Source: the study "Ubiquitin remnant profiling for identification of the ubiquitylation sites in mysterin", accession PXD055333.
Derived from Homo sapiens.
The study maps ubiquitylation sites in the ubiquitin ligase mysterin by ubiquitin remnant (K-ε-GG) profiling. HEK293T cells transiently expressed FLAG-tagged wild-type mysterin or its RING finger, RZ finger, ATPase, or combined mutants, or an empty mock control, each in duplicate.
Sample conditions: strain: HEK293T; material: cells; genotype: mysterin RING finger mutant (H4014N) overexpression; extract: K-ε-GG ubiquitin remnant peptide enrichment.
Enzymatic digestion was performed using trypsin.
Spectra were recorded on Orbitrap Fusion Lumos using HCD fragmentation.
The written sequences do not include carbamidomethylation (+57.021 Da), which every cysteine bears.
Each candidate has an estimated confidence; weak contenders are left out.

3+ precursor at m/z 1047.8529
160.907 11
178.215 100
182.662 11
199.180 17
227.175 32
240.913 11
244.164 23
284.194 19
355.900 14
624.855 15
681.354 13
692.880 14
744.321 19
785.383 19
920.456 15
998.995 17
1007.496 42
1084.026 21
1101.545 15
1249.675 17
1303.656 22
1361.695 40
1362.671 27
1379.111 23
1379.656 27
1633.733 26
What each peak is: y2+ +PK 244.164; y6+ 785.383; y9+ +EFK[GG] 1303.656; y12+ +SNE 1633.733; y16++ 1007.496; b2+ +IL 227.175; b3+ +G 284.194; y16-NH3++ 998.995; a2+ 199.180; int PTEETW 744.321
Sequence: ILGTPTEETWPGILSNEEFK[GG]TYNYPK (90%)
Modifications: a diglycine remnant of ubiquitin on K20
Monoisotopic mass: 3140.5342 Da
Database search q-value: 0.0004
Source protein: Cyclin-dependent kinase 16 (CDK16, Q00536)
Protein's organism: Homo sapiens
Residues the ladder does not order: T4-W10, P11-L14, S15-E17, E18-K20, T21-Y24, P25-K26